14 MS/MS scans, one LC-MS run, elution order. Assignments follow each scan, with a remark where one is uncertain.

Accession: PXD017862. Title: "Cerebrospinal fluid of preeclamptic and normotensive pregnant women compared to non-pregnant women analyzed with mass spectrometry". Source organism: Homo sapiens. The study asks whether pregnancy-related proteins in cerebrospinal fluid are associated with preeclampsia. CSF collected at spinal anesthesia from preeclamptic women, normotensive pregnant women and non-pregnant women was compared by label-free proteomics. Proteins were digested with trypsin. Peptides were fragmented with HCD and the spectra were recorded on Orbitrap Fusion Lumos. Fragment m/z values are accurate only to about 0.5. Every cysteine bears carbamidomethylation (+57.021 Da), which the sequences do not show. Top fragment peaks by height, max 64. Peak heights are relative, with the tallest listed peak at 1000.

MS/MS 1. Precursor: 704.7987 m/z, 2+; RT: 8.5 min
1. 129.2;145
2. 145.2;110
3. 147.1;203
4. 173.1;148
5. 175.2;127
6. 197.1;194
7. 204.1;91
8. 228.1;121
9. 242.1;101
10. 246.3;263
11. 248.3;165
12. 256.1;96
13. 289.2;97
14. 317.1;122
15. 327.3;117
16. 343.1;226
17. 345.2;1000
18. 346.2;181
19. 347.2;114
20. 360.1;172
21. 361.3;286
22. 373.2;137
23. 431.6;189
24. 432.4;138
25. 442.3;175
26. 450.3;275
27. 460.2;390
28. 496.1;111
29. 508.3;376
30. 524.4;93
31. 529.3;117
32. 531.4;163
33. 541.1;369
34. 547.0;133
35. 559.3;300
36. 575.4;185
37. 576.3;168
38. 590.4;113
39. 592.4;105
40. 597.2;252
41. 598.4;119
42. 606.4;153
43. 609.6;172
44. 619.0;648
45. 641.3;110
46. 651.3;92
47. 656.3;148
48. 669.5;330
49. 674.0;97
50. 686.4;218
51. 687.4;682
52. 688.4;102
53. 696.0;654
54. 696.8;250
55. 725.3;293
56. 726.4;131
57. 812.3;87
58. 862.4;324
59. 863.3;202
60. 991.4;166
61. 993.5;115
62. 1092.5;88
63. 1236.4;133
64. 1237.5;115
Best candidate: unknown

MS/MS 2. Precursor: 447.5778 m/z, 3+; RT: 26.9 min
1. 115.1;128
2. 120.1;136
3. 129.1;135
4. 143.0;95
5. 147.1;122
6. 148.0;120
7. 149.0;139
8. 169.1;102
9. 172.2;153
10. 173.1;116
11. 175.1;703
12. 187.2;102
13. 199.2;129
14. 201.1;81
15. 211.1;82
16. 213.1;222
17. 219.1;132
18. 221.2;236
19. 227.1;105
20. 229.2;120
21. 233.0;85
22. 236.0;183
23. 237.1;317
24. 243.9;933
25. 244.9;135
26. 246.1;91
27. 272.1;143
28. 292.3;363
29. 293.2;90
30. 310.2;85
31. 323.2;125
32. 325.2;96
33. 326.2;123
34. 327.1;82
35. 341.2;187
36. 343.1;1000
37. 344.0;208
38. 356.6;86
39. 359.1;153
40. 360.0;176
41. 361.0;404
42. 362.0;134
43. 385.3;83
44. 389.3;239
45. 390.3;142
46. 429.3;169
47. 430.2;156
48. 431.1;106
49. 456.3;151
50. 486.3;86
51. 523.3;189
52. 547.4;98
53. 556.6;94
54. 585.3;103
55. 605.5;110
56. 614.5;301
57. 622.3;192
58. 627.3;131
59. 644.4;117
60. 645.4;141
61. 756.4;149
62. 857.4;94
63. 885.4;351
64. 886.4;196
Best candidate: IDRLEQ(+0.98)ELPAR
Posterior probability: 0.99
Modified residues: deamidation on Q6
Monoisotopic mass: 1339.7096 Da
Precursor mass error: +1.5 ppm
Fragment ions: 175.1: y1; 201.1: a2; 211.1: b2-H2O; 246.1: y2; 325.2: y3-H2O; 326.2: y3-NH3; 343.1: y3; 385.3: b3; 456.3: y4; 585.3: y5; 614.5: y10 2+; 627.3: b5; 756.4: b6; 885.4: b7; 886.4: b7 M+1

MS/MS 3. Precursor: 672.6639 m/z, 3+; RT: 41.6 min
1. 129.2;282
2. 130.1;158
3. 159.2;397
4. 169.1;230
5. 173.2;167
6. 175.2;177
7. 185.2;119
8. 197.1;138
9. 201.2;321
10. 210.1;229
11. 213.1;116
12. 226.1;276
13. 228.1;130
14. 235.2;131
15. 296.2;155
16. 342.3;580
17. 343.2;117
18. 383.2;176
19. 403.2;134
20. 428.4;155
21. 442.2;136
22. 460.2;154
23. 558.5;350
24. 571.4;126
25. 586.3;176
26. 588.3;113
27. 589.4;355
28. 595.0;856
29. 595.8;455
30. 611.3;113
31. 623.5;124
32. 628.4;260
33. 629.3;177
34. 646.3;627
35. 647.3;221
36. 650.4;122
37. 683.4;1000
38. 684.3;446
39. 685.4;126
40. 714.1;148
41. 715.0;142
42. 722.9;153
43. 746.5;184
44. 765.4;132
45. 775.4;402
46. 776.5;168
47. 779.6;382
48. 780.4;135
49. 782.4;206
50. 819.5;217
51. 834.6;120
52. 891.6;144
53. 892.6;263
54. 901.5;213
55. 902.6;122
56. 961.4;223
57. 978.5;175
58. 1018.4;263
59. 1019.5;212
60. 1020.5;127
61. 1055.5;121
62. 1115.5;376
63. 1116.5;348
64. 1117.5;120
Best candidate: ISIKPTCTPGWQ(+0.98)GWNNR
Posterior probability: 0.98
Modified residues: deamidation on Q12
Monoisotopic mass: 2014.9683 Da
Precursor mass error: +0.8 ppm
Fragment ions: 159.2: imm W; 173.2: a2; 175.2: y1; 201.2: b2; 296.2: b3-H2O; 403.2: y3; 558.5: y9 2+; 589.4: y4; 628.4: y5-H2O; 646.3: y5; 647.3: y5 M+1; 775.4: y6; 776.5: y6 M+1; 782.4: b7-H2O; 901.5: b8; 902.6: b8 M+1; 961.4: y7; 1018.4: y8; 1019.5: y8 M+1; 1055.5: b10; 1115.5: y9

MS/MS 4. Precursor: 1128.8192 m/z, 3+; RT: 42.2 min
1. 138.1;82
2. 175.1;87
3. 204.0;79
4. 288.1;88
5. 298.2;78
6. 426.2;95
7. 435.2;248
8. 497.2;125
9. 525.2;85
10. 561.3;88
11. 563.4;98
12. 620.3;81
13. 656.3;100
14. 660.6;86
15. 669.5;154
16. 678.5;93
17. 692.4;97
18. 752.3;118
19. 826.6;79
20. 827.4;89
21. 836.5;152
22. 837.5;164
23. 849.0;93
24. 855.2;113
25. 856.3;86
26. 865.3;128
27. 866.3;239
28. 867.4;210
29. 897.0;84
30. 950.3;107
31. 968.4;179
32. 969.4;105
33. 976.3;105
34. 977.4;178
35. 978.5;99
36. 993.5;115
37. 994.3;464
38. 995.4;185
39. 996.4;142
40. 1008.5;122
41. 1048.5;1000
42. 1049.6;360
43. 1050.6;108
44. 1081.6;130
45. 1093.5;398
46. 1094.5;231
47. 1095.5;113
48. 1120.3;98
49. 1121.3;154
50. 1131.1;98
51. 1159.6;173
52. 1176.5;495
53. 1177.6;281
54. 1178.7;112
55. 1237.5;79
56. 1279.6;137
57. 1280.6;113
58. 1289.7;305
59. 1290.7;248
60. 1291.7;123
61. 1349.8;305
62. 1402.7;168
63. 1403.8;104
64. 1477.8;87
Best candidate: LSSQCLHQNGETLYNSGDTWVQNCQQ(+0.98)CR
Posterior probability: 0.45
Could also be: LSSQCLHQNGETLYNSGDTWVQNCQ(+0.98)QCR 0.40; another sequence or form 0.15
These differ only in where the modification sits.
Fragment ions (top candidate): 175.1: y1; 288.1: b3; 563.4: b10 2+; 678.5: b12 2+; 752.3: y5; 826.6: b7; 866.3: y6; 976.3: y7-H2O; 977.4: y7-NH3; 978.5: y7-NH3 M+1; 994.3: y7; 995.4: y7 M+1; 1093.5: y8; 1094.5: y8 M+1; 1237.5: b11-NH3; 1279.6: y9; 1280.6: y9 M+1

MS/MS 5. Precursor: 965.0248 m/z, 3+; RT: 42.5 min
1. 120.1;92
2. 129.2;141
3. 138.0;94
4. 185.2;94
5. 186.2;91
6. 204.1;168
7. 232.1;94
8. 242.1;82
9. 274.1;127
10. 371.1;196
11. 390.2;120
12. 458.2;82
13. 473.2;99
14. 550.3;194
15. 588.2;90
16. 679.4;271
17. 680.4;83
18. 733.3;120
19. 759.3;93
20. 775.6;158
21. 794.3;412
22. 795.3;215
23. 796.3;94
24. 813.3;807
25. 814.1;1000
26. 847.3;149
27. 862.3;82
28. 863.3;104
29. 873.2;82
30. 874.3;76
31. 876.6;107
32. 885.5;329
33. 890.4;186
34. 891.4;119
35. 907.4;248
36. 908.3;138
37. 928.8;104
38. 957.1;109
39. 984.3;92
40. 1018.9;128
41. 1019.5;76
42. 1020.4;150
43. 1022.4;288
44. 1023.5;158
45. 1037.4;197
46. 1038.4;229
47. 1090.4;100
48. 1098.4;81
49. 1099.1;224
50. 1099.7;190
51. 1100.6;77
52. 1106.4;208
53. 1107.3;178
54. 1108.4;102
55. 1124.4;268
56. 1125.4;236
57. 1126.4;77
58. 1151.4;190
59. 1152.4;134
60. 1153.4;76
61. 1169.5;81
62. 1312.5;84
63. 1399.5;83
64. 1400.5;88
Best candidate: unassigned

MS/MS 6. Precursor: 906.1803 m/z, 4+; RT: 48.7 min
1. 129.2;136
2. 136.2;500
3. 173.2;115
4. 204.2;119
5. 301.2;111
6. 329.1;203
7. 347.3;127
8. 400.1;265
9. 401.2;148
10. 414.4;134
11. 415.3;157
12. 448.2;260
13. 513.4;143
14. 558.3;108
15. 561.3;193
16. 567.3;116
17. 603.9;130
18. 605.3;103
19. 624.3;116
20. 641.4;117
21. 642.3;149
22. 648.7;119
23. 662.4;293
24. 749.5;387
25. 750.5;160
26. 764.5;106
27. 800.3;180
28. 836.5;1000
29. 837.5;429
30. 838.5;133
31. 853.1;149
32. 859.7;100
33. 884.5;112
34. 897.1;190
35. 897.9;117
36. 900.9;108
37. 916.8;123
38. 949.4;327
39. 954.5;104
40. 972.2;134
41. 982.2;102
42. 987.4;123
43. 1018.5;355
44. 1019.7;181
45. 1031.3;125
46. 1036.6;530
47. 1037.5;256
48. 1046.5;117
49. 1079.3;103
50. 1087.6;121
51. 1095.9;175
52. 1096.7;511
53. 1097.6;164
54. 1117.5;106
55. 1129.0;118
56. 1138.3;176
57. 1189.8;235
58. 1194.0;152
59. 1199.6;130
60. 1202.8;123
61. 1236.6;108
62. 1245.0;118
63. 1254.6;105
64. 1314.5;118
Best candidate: VDNALQ(+0.98)SGNSQESVTEQDSKDSTYSLSSTLTLSK at M+1
Posterior probability: 0.60
Could also be: VDNALQSGNSQESVTEQ(+0.98)DSKDSTYSLSSTLTLSK at M+1 0.30
Fragment ions (top candidate): 136.2: imm Y; 301.2: a3; 329.1: b3; 347.3: y3; 400.1: b4; 448.2: y4; 513.4: b5; 561.3: y5; 624.3: b6-H2O; 642.3: b6; 662.4: y6; 749.5: y7; 750.5: y7 M+1; 836.5: y8; 837.5: y8 M+1; 916.8: y17 2+; 949.4: y9; 987.4: b10; 1018.5: y10-H2O; 1019.7: y10-H2O M+1; 1036.6: y10; 1037.5: y10 M+1; 1095.9: y20 2+; 1117.5: b21 2+; 1199.6: y11; 1314.5: b13-NH3

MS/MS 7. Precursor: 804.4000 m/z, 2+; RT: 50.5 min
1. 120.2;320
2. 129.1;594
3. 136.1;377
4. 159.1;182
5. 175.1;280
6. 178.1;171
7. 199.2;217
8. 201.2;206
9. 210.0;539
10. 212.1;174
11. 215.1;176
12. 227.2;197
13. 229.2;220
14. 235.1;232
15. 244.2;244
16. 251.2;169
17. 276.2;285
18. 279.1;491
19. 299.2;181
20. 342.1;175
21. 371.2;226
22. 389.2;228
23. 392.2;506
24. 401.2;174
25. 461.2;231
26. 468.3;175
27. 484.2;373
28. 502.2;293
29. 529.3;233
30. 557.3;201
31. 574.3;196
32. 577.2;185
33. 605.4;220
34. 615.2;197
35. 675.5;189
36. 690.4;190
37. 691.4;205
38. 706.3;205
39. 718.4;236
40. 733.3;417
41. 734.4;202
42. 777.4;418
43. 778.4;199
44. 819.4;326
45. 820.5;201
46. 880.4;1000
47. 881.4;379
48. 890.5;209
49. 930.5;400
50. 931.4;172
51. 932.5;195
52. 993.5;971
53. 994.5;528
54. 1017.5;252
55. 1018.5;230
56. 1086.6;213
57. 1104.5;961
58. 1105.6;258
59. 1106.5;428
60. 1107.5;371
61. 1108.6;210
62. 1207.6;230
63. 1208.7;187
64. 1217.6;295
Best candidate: IDGDTIIFSNVQ(+0.98)ER
Posterior probability: 0.65
Could also be: IDGDTIIFSN(+0.98)VQER 0.30
These differ only in where the modification sits.
Fragment ions (top candidate): 120.2: imm F; 175.1: y1; 201.2: a2; 229.2: b2; 401.2: b4; 484.2: b5-H2O; 502.2: b5; 615.2: b6; 690.4: y12 2+; 733.3: y6; 734.4: y6 M+1; 880.4: y7; 881.4: y7 M+1; 993.5: y8; 994.5: y8 M+1; 1106.5: y9; 1107.5: y9 M+1; 1207.6: y10; 1208.7: y10 M+1

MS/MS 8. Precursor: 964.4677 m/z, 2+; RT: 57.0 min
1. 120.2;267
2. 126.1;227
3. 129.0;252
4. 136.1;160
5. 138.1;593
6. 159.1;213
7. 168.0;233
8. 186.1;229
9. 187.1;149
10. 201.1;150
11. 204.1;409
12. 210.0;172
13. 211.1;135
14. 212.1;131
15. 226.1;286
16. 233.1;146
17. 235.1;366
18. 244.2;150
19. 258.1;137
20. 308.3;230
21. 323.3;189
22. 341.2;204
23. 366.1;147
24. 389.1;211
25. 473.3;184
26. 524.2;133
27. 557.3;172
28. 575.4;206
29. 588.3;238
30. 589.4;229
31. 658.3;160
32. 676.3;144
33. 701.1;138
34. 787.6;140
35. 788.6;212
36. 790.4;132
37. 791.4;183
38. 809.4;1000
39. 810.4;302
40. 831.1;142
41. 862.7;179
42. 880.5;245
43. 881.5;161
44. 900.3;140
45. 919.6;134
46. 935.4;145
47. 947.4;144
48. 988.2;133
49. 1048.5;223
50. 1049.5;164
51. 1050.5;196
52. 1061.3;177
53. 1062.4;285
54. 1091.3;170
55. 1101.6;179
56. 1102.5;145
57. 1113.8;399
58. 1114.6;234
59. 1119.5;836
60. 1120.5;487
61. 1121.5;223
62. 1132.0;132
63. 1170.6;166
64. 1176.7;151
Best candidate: KLSENTDFLAPGVSSFTD
Posterior probability: 0.90
Modified residues: none
Monoisotopic mass: 1926.9211 Da
Precursor mass error: -0.1 ppm
Fragment ions: 120.2: imm F; 235.1: y2; 791.4: y8-H2O; 809.4: y8; 810.4: y8 M+1; 880.5: y9; 881.5: y9 M+1; 935.4: b8; 1048.5: b9; 1049.5: b9 M+1; 1101.6: b10-H2O; 1119.5: b10; 1120.5: b10 M+1

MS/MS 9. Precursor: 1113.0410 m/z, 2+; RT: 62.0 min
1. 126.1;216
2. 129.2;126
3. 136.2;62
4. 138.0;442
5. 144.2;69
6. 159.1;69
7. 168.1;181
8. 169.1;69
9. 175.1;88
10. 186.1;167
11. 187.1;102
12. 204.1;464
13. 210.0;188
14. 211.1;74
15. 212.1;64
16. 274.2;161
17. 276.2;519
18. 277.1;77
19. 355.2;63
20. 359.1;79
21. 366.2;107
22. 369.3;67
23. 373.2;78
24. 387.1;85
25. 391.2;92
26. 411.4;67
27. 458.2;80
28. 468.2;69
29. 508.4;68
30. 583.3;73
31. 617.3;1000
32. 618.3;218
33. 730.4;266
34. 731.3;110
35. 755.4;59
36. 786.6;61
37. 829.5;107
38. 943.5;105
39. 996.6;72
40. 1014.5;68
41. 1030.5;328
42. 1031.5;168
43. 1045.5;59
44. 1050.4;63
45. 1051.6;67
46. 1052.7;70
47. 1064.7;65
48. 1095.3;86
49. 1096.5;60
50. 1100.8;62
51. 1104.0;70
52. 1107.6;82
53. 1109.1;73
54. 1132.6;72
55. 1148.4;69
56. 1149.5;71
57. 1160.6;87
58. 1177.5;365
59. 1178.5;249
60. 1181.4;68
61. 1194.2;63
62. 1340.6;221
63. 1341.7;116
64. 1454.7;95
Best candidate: VSQ(+0.98)GLNGDLYFSNVLPEDTR
Posterior probability: 0.65
Could also be: VSQGLN(+0.98)GDLYFSNVLPEDTR 0.30
These differ only in where the modification sits.
Fragment ions (top candidate): 136.2: imm Y; 159.1: a2; 175.1: y1; 187.1: b2; 276.2: y2; 355.2: b4-H2O; 391.2: y3; 458.2: a5; 468.2: b5-H2O; 583.3: b6-NH3; 617.3: y5; 618.3: y5 M+1; 730.4: y6; 731.3: y6 M+1; 755.4: b8-NH3; 829.5: y7; 943.5: y8; 1030.5: y9; 1104.0: p-H2O 2+; 1160.6: y10-NH3; 1177.5: y10; 1340.6: y11; 1341.7: y11 M+1

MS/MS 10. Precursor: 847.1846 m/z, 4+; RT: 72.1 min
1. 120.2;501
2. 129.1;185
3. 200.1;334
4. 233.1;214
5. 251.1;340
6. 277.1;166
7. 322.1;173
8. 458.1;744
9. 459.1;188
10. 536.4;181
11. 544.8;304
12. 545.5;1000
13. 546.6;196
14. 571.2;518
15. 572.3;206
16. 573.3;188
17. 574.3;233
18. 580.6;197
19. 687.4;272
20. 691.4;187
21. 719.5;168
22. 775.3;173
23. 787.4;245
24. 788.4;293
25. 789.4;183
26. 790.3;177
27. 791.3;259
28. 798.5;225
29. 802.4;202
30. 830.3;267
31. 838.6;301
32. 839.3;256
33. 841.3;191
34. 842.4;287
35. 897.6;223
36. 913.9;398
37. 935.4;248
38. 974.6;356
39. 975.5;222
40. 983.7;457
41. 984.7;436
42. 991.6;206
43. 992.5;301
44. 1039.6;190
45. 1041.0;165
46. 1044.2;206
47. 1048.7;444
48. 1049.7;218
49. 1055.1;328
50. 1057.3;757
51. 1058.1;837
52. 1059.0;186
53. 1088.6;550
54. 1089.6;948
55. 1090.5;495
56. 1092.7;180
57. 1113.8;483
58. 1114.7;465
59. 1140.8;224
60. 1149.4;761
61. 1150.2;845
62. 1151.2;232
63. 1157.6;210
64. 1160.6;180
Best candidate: LHAFDQQLDLELRPDSSFLAPGFTLQ(+0.98)NVGR
Posterior probability: 0.45
Could also be: LHAFDQQLDLELRPDSSFLAPGFTLQN(+0.98)VGR 0.30; another sequence or form 0.25
These differ only in where the modification sits.
Fragment ions (top candidate): 120.2: imm F; 233.1: b2-H2O; 251.1: b2; 322.1: b3; 545.5: y10 2+; 574.3: y5; 687.4: y6; 788.4: y7; 789.4: y7 M+1; 935.4: y8 or b8-H2O; 983.7: b17 2+; 992.5: y9; 1057.3: b18 2+; 1089.6: y10; 1090.5: y10 M+1; 1113.8: b19 2+; 1149.4: b20 2+; 1160.6: y11

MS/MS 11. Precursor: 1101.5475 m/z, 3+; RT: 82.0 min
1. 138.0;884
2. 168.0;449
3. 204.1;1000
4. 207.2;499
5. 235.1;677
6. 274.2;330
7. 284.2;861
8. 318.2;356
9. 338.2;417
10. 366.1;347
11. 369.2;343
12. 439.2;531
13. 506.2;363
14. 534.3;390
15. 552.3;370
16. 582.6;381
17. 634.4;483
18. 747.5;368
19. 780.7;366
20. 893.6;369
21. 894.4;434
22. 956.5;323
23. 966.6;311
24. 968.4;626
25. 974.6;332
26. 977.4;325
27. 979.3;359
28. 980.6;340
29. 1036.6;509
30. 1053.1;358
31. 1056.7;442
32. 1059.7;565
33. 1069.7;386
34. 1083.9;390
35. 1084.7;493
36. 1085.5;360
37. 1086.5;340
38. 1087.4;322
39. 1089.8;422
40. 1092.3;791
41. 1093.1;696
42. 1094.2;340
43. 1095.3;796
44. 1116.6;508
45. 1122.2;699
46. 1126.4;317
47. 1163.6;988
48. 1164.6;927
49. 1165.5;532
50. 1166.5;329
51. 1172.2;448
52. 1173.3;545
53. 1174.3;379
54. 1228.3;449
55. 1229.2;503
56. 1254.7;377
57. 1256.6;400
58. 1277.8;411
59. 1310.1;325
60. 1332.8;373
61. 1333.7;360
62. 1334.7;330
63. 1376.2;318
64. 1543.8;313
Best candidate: SFTESNQYNIYAALHTEPDLLFLELSTGK at M+1
Posterior probability: 0.90
Modified residues: none
Monoisotopic mass: 3300.6190 Da
Fragment ions: 204.1: y2; 207.2: a2; 235.1: b2; 552.3: b5; 634.4: y6; 747.5: y7; 894.4: y8; 1059.7: y19 2+; 1095.3: p-H2O 3+; 1173.3: y21 2+; 1254.7: y22 2+; 1332.8: y12; 1333.7: y12 M+1

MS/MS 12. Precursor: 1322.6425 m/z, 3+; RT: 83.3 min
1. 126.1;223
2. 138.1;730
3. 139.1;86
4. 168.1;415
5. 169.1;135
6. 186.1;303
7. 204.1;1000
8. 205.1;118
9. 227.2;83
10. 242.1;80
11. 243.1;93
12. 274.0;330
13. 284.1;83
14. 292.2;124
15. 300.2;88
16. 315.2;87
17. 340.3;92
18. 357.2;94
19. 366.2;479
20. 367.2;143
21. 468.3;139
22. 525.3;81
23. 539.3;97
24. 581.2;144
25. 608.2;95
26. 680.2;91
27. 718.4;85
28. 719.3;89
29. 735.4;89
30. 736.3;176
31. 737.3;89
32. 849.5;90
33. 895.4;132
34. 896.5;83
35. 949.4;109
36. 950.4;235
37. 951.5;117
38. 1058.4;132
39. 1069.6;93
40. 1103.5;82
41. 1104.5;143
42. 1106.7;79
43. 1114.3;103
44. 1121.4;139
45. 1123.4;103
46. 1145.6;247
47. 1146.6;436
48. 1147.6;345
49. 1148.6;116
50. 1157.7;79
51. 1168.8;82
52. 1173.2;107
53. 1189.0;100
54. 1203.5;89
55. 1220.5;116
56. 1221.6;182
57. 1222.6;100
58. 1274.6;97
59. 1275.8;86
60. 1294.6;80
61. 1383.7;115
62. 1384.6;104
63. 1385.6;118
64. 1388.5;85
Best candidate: EGILQYCQEVYPELQITNVVEANQPVTIQN(+0.98)WCK at M+1
Posterior probability: 0.85
Could also be: another sequence or form 0.15
Modified residues: deamidation on N30
Monoisotopic mass: 3963.9023 Da
Fragment ions: 300.2: b3; 525.3: y8 2+; 608.2: y4; 719.3: y5-NH3; 736.3: y5; 737.3: y5 M+1; 849.5: y6; 950.4: y7; 951.5: y7 M+1; 1058.4: y18 2+; 1103.5: b9-H2O; 1104.5: b9-NH3; 1121.4: b9; 1146.6: y9; 1147.6: y9 M+1; 1189.0: b20 2+; 1203.5: b10-NH3; 1220.5: b10; 1274.6: y10; 1383.7: b11; 1384.6: b11 M+1; 1388.5: y11

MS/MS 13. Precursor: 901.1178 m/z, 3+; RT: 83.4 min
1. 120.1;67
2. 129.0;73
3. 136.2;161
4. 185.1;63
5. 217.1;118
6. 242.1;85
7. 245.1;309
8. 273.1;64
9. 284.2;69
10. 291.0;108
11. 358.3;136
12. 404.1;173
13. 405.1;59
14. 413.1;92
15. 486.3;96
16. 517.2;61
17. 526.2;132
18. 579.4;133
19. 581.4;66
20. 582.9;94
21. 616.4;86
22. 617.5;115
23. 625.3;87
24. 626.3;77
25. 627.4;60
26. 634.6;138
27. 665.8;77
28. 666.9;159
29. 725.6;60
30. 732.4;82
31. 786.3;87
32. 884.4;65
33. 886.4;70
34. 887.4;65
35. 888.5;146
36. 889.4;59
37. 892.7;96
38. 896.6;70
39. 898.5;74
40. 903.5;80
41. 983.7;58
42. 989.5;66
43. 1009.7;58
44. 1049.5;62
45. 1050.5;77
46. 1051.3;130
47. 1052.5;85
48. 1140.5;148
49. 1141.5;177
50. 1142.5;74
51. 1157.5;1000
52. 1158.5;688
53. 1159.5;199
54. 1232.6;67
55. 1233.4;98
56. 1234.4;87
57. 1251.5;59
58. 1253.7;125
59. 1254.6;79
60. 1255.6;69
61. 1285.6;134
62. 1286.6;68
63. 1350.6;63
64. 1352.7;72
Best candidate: SGYAFVDYPDQNWAIRAIETLSGK
Posterior probability: 0.50
Could also be: another sequence or form 0.50
Fragment ions: 120.1: imm F; 129.0: y1-H2O; 136.2: imm Y; 273.1: y3-H2O; 291.0: y3; 404.1: y4; 405.1: y4 M+1; 526.2: b5; 625.3: b6; 1140.5: y11-H2O or b20-H2O 2+; 1141.5: y11-NH3; 1142.5: y11-NH3 M+1

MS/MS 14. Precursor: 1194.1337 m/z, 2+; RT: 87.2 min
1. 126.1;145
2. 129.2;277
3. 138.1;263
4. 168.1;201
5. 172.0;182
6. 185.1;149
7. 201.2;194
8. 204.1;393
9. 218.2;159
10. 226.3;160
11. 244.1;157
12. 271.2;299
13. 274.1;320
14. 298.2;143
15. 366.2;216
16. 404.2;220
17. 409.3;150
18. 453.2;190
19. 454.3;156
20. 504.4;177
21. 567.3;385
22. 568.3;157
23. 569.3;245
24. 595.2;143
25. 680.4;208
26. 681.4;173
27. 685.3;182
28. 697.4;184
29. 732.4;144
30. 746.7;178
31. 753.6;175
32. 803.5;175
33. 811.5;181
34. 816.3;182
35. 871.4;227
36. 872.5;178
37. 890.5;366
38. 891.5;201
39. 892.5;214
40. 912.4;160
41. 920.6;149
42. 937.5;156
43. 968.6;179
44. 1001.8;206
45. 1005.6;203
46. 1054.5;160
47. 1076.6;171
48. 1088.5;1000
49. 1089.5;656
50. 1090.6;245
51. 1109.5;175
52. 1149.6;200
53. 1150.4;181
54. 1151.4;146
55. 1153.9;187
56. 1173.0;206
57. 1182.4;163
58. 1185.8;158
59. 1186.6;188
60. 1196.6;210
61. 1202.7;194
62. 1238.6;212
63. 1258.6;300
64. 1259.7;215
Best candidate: NVLSLECIAEGLPTPIIYWAK
Posterior probability: 0.90
Modified residues: only the fixed ones
Monoisotopic mass: 2386.2607 Da
Precursor mass error: -3.3 ppm
Fragment ions: 218.2: y2; 404.2: y3; 567.3: y4; 568.3: y4 M+1; 680.4: y5; 816.3: b7; 890.5: y7; 891.5: y7 M+1; 912.4: b8-NH3; 1088.5: y9; 1089.5: y9 M+1; 1186.6: b11; 1258.6: y11; 1259.7: y11 M+1